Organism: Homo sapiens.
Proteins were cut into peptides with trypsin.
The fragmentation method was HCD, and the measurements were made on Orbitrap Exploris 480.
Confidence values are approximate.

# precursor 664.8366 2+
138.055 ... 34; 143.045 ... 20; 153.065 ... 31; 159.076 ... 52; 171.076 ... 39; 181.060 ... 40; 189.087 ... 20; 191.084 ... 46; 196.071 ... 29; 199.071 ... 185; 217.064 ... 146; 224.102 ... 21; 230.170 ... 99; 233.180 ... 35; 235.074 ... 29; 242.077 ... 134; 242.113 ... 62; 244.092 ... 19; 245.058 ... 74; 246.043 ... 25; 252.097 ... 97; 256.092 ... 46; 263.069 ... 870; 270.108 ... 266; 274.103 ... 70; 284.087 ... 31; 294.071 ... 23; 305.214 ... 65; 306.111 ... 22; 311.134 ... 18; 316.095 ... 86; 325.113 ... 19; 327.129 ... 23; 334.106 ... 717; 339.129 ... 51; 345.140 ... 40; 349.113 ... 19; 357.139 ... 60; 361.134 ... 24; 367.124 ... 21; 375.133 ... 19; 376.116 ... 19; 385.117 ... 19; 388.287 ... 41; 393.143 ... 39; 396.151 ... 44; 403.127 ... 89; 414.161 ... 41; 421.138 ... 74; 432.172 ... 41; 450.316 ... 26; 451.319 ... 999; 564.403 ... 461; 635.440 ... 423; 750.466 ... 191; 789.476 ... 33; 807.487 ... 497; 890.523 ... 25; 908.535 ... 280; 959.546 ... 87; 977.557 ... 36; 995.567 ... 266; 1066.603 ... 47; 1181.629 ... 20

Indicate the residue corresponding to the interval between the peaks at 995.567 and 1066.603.
A residue mass of 71.037, that of alanine (A), matches the observed gap of 71.036.

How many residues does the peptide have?
Peptide length = 10 residues.

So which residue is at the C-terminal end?
Residue: lysine (K).

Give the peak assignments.
159.076 int(AS), 171.076 int(ST-H2O), 189.087 int(ST), 199.071 b(2)-CH4SO, 235.074 a(2), 244.092 int(GDA), 245.058 b(2)-H2O, 256.092 int(DAS-H2O), 263.069 b(2), 270.108 b(3)-CH4SO, 274.103 int(DAS), 305.214 cleaved tag, 306.111 a(3), 316.095 b(3)-H2O, 334.106 b(3), 345.140 int(TGDA), 357.139 b(4)-CH4SO, 361.134 int(STGD), 393.143 a(4), 403.127 b(4)-H2O, 421.138 b(4), 451.319 y(1), 564.403 y(2), 635.440 y(3), 750.466 y(4), 789.476 y(5)-H2O, 807.487 y(5), 890.523 y(6)-H2O, 908.535 y(6), 977.557 y(7)-H2O, 995.567 y(7), 1066.603 y(8), 1181.629 y(9)

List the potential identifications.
{"M[+15.9949]DASTGDAIK[+304.2071]": 0.99}

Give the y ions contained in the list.
y1, y2, y3, y4, y5, y6, y7, y8 and y9.

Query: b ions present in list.
b2, b3 and b4.

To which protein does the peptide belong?
Fermitin family homolog 2 (FERMT2, Q96AC1), residues 596 to 605.